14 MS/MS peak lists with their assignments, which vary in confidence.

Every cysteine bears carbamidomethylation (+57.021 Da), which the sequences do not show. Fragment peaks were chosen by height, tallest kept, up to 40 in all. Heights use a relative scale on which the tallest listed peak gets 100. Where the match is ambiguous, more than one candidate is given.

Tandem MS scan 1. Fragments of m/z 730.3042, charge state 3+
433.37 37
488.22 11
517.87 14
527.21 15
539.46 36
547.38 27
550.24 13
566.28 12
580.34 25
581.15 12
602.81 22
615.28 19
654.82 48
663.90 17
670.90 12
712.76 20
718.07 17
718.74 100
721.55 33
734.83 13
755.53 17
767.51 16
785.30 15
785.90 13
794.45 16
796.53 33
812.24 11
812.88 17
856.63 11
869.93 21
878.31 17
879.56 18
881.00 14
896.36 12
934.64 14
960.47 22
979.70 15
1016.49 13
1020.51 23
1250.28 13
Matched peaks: 433.37 y3 +EER | 580.34 y4 +F | 1020.51 y8 | 539.46 y9^2 +G | 654.82 y12^2 +SGS | 812.88 y15^2 +NTT | 856.63 y16^2 +S | 796.53 b17-H2O^2 | 869.93 b18-H2O^2 | 934.64 b19-H2O^2 | 581.15 y4 M+1
Candidates, best first:
- AAAS(ph)PSNTTSGSGPDDLFEER, 0.65
- AAASPS(ph)NTTSGSGPDDLFEER, 0.20

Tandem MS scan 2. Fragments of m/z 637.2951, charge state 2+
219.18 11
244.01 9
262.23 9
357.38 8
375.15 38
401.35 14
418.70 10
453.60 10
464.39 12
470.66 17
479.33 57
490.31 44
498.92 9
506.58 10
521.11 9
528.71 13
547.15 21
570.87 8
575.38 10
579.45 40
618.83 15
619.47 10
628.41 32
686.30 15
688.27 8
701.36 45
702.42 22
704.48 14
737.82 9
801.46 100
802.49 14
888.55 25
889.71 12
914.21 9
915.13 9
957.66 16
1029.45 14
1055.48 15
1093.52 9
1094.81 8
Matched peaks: 262.23 y2 +SR | 490.31 y4 +DL | 704.48 y6 +TI | 801.46 y7 +P | 401.35 y7^2 | 888.55 y8 +S | 1055.48 y9 +S(ph) | 219.18 b2 +AF | 357.38 y3-H2O | 957.66 y9-H3PO4 | 479.33 y9-H3PO4^2 | 686.30 b7-H3PO4 | 375.15 b4-H3PO4 or y3 | 628.41 parent-H2O^2 | 802.49 y7 M+1 | 889.71 y8 M+1
Candidates, best first:
- AFS(ph)SPTIDLSR, 0.80
- AFSS(ph)PTIDLSR, 0.15

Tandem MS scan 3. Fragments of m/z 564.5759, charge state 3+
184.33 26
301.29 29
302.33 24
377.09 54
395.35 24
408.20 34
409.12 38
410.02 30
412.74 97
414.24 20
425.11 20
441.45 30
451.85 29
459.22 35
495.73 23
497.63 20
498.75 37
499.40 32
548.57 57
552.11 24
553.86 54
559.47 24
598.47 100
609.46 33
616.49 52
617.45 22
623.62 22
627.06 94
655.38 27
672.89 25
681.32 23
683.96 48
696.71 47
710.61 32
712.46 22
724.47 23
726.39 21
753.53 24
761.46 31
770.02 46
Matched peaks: 559.47 y5 | 616.49 y6 +G | 753.53 y7 +H | 498.75 y10^2 +GDA | 598.47 y13^2 +AGA | 627.06 y14^2 +G | 683.96 y16^2 +GG | 712.46 y17^2 +G | 377.09 b10^2 | 710.61 b18-H3PO4^2 | 655.38 y15^2 or b10-H3PO4 | 617.45 y6 M+1
Candidates, best first:
- TS(ph)GGGGAGAGDAHGPSLSR, 0.55
- T(ph)SGGGGAGAGDAHGPSLSR, 0.40

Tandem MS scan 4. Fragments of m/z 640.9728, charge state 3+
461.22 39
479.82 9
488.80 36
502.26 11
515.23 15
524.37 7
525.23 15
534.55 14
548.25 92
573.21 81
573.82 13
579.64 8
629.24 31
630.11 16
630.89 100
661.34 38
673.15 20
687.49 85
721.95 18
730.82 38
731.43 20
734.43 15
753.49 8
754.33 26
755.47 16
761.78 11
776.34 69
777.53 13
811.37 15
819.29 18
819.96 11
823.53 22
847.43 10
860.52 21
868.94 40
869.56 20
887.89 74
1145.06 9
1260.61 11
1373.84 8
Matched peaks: 461.22 y4 | 548.25 y5 +S | 661.34 y6 +I | 776.34 y7 +D | 847.43 y8 +A | 734.43 y14^2 | 819.29 y16^2 +GL | 868.94 y17^2 +V | 579.64 y17^3 | 525.23 b6 | 502.26 b10^2 | 573.21 b12^2 +AA | 1260.61 b13 +D | 630.89 b13^2 | 1373.84 b14 +I | 687.49 b14^2 | 730.82 b15^2 +S | 823.53 b17^2 +NA | 887.89 b18^2 +E | 488.80 b11-H3PO4^2 | 524.37 b12-H3PO4^2 | 721.95 b15-H2O^2 | 777.53 y7 M+1
Candidates, best first:
- ALVGLAHSSS(ph)AADISNAEK, 0.45
- ALVGLAHSS(ph)SAADISNAEK, 0.35
- ALVGLAHS(ph)SSAADISNAEK, 0.20

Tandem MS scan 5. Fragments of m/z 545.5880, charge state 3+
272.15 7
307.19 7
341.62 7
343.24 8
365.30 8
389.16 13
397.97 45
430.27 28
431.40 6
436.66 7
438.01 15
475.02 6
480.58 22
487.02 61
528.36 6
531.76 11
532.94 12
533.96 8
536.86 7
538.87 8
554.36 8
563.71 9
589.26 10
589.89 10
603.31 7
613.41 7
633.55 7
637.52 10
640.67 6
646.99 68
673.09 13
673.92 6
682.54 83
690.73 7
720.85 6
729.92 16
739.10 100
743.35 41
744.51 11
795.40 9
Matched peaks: 430.27 y4 | 795.40 y7 +PTS(ph) | 589.26 y10^2 +REP | 646.99 y11^2 +D | 682.54 y12^2 +A | 739.10 y13^2 +L | 272.15 b3 +SAL | 343.24 b4 +A | 743.35 b7 +DRE | 389.16 y7-H2O^2 | 633.55 y12-H3PO4^2 | 729.92 y13-H2O^2 | 554.36 b11-H3PO4^2 | 397.97 y8-H3PO4^2 or y7^2 | 431.40 y4 M+1 | 744.51 b7 M+1
Candidates, best first:
- SALADREPPTS(ph)PSAR, 0.85
- SALADREPPT(ph)SPSAR, 0.10
Modifications: phosphorylation on S11 | Chemical formula: C64H108N21O27P

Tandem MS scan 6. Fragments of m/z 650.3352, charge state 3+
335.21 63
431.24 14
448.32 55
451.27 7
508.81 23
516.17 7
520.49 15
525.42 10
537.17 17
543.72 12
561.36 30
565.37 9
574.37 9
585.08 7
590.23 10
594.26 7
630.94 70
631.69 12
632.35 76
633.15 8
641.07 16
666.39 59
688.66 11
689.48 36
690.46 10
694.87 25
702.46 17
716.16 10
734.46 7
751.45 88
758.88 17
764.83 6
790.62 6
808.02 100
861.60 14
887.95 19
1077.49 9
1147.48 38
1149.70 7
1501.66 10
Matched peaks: 335.21 y2 +CR | 448.32 y3 +L | 561.36 y4 +L | 689.48 y6 +AG | 861.60 y16^2 | 1147.48 b11 | 574.37 b11^2 | 630.94 b12^2 +I | 666.39 b13^2 +A | 694.87 b14^2 +G | 751.45 b15^2 +L | 808.02 b16^2 +L | 887.95 b17^2 +C | 431.24 y3-NH3 | 525.42 b11-H3PO4^2 | 565.37 b11-H2O^2 | 702.46 b15-H3PO4^2 | 758.88 b16-H3PO4^2 | 690.46 y6 M+1
Candidates, best first:
- NLSAPALT(ph)LADIAGLLCR, 0.50
- NLS(ph)APALTLADIAGLLCR, 0.40

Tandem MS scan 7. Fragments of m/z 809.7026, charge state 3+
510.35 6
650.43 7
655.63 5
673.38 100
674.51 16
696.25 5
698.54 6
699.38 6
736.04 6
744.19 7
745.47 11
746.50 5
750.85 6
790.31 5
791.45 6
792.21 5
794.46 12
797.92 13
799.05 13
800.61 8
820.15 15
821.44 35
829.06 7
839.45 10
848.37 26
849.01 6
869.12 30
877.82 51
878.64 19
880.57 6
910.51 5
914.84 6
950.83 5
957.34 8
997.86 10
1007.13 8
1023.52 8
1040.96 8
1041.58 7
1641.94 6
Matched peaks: 673.38 y7 | 736.04 y16^2 | 848.37 y19^2 +PGA | 950.83 y21^2 +GM(ox) | 1007.13 y22^2 +L | 957.34 b12 | 821.44 b20^2 | 877.82 b21^2 +L | 1040.96 b25^2 | 750.85 y18-H3PO4^2 | 869.12 b21-H2O^2 | 839.45 y9-H2O or y19-H2O^2 | 997.86 b24^2 or y22-H2O^2 | 674.51 y7 M+1
Candidates, best first:
- AAGSGALGM(ox)PGASSTS(ph)GGGALPAASATR, 0.30
- AAGSGALGM(ox)PGASS(ph)TSGGGALPAASATR, 0.20
- AAGSGALGM(ox)PGAS(ph)STSGGGALPAASATR, 0.20
- AAGSGALGM(ox)PGASST(ph)SGGGALPAASATR, 0.15

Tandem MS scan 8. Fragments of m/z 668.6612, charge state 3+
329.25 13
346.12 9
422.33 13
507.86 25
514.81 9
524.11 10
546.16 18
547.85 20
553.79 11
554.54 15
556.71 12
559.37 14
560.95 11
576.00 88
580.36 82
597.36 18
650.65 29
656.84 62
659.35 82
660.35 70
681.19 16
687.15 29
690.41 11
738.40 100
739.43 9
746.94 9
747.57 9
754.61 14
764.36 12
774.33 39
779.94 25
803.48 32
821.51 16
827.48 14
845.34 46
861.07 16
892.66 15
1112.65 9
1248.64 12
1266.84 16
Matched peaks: 687.15 y5 | 774.33 y6 +S | 845.34 y7 +A | 1112.65 y10 +PGL | 556.71 y10^2 | 1266.84 y12 +PG | 690.41 y13^2 +L | 754.61 y15^2 +GA | 329.25 b3 +RGD | 738.40 b8 | 892.66 b10 +PG | 524.11 b12^2 +PG | 580.36 b13^2 +L | 659.35 b15^2 +AS | 507.86 y10-H3PO4^2 | 547.85 y10-H2O^2 | 514.81 b12-H2O^2 | 650.65 b15-H2O^2 | 597.36 a7 | 739.43 b8 M+1
Candidates, best first:
- RGDPAGALPGPGLASPS(ph)FTR, 0.65
- RGDPAGALPGPGLASPSFT(ph)R, 0.30

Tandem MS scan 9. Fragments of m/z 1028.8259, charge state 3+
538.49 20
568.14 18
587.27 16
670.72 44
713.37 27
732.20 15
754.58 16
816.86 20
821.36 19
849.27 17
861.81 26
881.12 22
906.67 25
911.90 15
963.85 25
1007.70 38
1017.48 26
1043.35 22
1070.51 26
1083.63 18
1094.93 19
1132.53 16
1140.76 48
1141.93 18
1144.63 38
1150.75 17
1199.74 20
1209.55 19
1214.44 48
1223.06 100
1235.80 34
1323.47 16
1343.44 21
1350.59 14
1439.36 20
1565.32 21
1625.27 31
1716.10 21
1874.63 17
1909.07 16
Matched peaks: 1043.35 y11 | 1140.76 y12 +P | 1094.93 y24^2 | 1223.06 y27^2 +PSA | 1323.47 b14 | 713.37 y8-H2O | 963.85 b21-H2O^2 | 1199.74 b27-H3PO4^2 | 1141.93 y12 M+1
Candidates, best first:
- S(ph)TSATLPSAAPSTATGAASYAPAQLAAATANGR, 0.30
- STS(ph)ATLPSAAPSTATGAASYAPAQLAAATANGR, 0.10
- ST(ph)SATLPSAAPSTATGAASYAPAQLAAATANGR, 0.05
- STSAT(ph)LPSAAPSTATGAASYAPAQLAAATANGR, 0.05

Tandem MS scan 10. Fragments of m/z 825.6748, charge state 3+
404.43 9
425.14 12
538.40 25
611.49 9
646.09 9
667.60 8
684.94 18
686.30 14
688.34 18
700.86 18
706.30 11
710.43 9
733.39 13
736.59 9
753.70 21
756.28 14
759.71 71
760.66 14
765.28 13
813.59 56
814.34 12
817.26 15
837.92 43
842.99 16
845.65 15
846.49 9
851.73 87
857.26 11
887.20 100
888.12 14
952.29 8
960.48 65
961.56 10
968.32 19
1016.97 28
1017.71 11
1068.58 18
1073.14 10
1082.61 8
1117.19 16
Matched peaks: 845.65 y8 | 851.73 y16^2 | 887.20 y17^2 +A | 960.48 y18^2 +M(ox) | 1016.97 y19^2 +L | 1117.19 y21^2 +AE | 700.86 b13^2 | 837.92 y17-H3PO4^2 | 952.29 y18-NH3^2 | 425.14 b4-H2O | 756.28 b7-H2O | 538.40 y10^2 or b5-H2O | 846.49 y8 M+1
Candidates, best first:
- ELAELM(ox)AGGDS(ph)DDTEPKPDSSSK, 0.40
- ELAELM(ox)AGGDSDDTEPKPDS(ph)SSK, 0.15
- ELAELM(ox)AGGDSDDTEPKPDSS(ph)SK, 0.10
- ELAELM(ox)AGGDSDDTEPKPDSSS(ph)K, 0.10

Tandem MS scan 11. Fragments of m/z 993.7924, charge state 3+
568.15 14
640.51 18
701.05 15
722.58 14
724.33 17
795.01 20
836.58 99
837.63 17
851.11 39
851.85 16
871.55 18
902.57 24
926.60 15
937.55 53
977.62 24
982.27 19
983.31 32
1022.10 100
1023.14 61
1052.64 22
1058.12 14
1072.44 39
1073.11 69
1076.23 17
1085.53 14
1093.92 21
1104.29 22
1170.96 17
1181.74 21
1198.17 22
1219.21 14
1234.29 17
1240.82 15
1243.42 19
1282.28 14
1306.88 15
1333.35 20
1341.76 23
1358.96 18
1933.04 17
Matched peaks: 640.51 y6 | 836.58 y8 +PV | 937.55 y9 +T | 1181.74 y11 +DE | 724.33 y13^2 +S(ph)V | 1341.76 y25^2 | 1052.64 b11 | 1022.10 b19^2 | 1170.96 b22^2 +TPV | 722.58 y7-NH3 | 1076.23 y20-H2O^2 | 1240.82 b24-H2O^2 | 1072.44 b20^2 or b21-H3PO4^2 | 837.63 y8 M+1
Candidates, best first:
- LALAQANEVAAS(ph)ALES(ph)VDETPVSATYAK, 0.85
Modifications: phosphorylation on S12 and phosphorylation on S16 | Chemical formula: C122H201N31O51P2

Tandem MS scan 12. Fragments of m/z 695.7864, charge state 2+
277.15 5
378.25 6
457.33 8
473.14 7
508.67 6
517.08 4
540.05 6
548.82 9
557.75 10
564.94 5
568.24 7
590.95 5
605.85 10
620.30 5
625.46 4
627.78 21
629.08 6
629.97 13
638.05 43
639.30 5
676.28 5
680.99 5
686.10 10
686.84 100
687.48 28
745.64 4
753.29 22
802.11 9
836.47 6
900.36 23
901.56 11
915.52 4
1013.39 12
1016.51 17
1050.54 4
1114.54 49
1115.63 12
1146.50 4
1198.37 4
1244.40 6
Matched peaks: 457.33 y3 +YM(ox)K | 638.05 y4 +T(ph) | 900.36 y6 +M(ox)D | 1013.39 y7 +L | 1114.54 y8 +T | 557.75 y8^2 | 378.25 b3 +LYT | 1244.40 b9 | 802.11 y6-H3PO4 | 915.52 y7-H3PO4 | 1016.51 y8-H3PO4 | 508.67 y8-H3PO4^2 | 548.82 y8-H2O^2 | 473.14 b4-H2O | 836.47 b7-H3PO4 | 1146.50 b9-H3PO4 | 753.29 y5 or b6 | 686.84 parent-H2O^2 | 901.56 y6 M+1 | 1115.63 y8 M+1
Candidates, best first:
- LYTLM(ox)DT(ph)YM(ox)K, 0.98
Modifications: oxidation on M5, phosphorylation on T7 and oxidation on M9 | Chemical formula: C58H92N11O22PS2

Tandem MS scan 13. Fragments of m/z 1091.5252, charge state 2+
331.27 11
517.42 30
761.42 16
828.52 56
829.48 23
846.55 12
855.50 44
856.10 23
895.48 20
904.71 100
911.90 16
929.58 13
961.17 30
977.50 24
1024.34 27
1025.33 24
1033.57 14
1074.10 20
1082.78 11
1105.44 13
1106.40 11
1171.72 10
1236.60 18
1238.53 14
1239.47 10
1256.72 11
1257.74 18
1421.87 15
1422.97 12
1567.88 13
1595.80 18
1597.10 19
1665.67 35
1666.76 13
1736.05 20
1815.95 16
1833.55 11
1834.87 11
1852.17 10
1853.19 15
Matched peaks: 331.27 y3 +SPK | 517.42 y5 +SV | 828.52 y8 +PTL | 1236.60 y11 +LQS(ph) | 1421.87 y14 +GGA | 1595.80 y16 +SS | 856.10 y17^2 +D | 904.71 y18^2 +P | 961.17 y19^2 +L | 761.42 b7 | 1665.67 b16 | 977.50 y9-H2O | 855.50 y18-H3PO4^2 | 895.48 y18-H2O^2 | 1256.72 b13-H3PO4 | 1567.88 b16-H3PO4 | 1834.87 b18-NH3 | 1082.78 parent-H2O^2 | 829.48 y8 M+1 | 1422.97 y14 M+1 | 1666.76 b16 M+1
Candidates, best first:
- FNLPDSSGGALQS(ph)PTLSVSPK, 0.99
Modifications: phosphorylation on S13 | Chemical formula: C92H149N24O35P

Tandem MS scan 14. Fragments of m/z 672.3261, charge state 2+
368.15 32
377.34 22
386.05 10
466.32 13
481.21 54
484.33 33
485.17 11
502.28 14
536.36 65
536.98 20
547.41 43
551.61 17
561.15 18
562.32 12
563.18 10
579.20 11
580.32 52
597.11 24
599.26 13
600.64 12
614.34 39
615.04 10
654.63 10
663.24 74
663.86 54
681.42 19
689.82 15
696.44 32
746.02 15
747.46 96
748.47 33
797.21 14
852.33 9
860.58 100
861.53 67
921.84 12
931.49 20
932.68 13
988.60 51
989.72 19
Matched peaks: 377.34 y3 +TEK | 547.41 y5 +GL | 747.46 y7 +VT | 860.58 y8 +L | 931.49 y9 +A | 988.60 y10 +G | 484.33 b5 | 597.11 b6 +L | 696.44 b7 +V | 386.05 b5-H3PO4 | 579.20 b6-H2O | 466.32 b5-H2O or y9^2 | 663.24 parent-H2O^2 | 485.17 b5 M+1 | 748.47 y7 M+1 | 861.53 y8 M+1 | 932.68 y9 M+1 | 989.72 y10 M+1
Candidates, best first:
- S(ph)STGALVTGLTEK, 0.45
- SS(ph)TGALVTGLTEK, 0.35
- SST(ph)GALVTGLTEK, 0.20

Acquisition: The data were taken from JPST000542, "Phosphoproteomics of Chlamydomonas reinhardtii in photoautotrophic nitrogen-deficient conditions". For digestion, trypsin was used. Mass spectrometer used: LTQ Orbitrap. Fragment tolerance: 0.5 m/z.